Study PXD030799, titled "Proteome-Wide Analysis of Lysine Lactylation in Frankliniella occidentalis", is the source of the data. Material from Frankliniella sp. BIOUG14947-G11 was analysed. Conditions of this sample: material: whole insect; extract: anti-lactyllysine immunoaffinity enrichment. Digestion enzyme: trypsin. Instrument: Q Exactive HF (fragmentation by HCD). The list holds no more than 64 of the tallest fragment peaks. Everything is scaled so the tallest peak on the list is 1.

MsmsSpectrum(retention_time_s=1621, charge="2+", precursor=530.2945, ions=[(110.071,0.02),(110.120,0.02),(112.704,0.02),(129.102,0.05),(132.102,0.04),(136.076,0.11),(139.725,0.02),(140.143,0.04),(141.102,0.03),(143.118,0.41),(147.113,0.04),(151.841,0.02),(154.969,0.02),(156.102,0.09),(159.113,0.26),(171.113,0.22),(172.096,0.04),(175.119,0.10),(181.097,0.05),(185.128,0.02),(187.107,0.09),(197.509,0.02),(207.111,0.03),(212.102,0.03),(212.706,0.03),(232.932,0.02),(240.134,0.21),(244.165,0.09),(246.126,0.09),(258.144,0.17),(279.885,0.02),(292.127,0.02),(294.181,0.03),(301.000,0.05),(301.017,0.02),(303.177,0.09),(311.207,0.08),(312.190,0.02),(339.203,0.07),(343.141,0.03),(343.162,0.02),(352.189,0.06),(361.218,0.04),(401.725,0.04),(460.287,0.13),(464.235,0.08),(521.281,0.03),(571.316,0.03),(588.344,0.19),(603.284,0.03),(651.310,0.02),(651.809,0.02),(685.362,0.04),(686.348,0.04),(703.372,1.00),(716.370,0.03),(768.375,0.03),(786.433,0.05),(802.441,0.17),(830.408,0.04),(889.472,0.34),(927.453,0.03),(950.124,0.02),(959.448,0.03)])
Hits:
  GLSVDQVK[Carboxymethyl]R [75%]
Observed mass: 1058.574 Da
Fragment assignments: [(143.118, "a2+"), (159.113, "internal SV-CO"), (171.113, "b2+"), (175.119, "y1+"), (187.107, "internal SV"), (240.134, "b3-H2O+"), (258.144, "b3+"), (339.203, "b4-H2O+"), (343.162, "internal VDQ"), (352.189, "y5++"), (361.218, "y2+"), (401.725, "y6++"), (460.287, "y3+"), (571.316, "y4-NH3+"), (588.344, "y4+"), (685.362, "y5-H2O+"), (686.348, "y5-NH3+"), (703.372, "y5+"), (802.441, "y6+"), (889.472, "y7+")]